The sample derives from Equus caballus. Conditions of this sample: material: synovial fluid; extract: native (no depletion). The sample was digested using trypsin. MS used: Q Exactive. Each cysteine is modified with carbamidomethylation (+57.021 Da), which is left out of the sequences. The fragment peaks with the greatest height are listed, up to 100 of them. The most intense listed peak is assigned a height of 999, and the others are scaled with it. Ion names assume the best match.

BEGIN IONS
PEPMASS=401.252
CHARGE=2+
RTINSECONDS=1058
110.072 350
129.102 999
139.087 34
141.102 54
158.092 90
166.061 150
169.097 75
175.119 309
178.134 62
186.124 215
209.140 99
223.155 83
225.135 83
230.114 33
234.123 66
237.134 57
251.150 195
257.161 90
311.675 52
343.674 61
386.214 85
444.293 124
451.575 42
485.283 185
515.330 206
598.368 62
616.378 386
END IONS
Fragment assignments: y1 +R = 175.119, y4 +GLV = 444.293, y5 +A = 515.330, y6 +T = 616.378, b2 +GK = 186.124, y1-NH3 = 158.092, y2-NH3 = 257.161, y6-H2O = 598.368, b2-NH3 = 169.097, TAG internal = 230.114
Shortlist:
1. GKTAGLVR, 0.90
Mods: none
Neutral mass: 800.489 Da